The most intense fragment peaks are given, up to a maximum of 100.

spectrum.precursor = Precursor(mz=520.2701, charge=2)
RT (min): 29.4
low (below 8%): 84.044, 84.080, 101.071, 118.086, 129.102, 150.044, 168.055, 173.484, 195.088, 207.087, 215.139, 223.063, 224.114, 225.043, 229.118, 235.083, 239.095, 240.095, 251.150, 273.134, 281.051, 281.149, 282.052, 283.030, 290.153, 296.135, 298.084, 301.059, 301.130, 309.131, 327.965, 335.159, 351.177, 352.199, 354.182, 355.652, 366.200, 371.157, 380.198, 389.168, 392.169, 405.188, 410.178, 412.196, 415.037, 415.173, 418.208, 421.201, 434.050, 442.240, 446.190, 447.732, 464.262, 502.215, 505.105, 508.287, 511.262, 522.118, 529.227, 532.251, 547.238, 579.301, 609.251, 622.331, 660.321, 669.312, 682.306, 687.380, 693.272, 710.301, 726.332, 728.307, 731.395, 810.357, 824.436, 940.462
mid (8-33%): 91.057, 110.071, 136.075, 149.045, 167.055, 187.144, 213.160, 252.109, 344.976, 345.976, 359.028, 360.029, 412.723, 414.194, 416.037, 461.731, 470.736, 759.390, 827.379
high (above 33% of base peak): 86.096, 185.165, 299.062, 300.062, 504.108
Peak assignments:
118.09,y1 +V
281.15,y2 +Y
418.21,y3 +H
532.25,y4 +N
669.31,y5 +H
335.16,y5^2
726.33,y6 +G
827.38,y7 +T
414.19,y7^2
940.46,y8 +L
470.74,y8^2
213.16,b2 +VL
508.29,b5 +TGH
622.33,b6 +N
759.39,b7 +H
380.20,b7^2
461.73,b8^2 +Y
810.36,y7-NH3
405.19,y7-H2O^2
185.17,a2
731.40,a7
511.26,p-H2O^2
296.14,internal-TGH
309.13,internal-GHN
389.17,internal-HNH
410.18,internal-TGHN
415.17,internal-NHY
446.19,internal-GHNH
86.10,immonium L/I
110.07,immonium H
136.08,immonium Y
Shortlist:
1) VLTGHNHYV: secure
Formula: C47H70N14O13
Monoisotopic mass: 1038.5247 Da
Precursor error: +0.9 ppm
Matched intensity: 33%
Backbone bonds with an ion: 8 of 8
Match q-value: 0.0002
From protein: Coatomer subunit alpha (COPA, P53621)
Stretches of unproven order: none

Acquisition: The sample was taken from Homo sapiens. Experimental condition: run type: fraction series; strain: SK-N-MC expressing HLA-A*02:01; material: cells; health: Ewing sarcoma; treatment: interferon gamma; dose: 100 IU/mL; time: 24 h; extract: HLA class I peptides (bb7.2 immunoprecipitation); fraction: 3. Enzyme: none (no digestion step). The mass spectrometer used was Orbitrap Fusion, with HCD as the fragmentation method.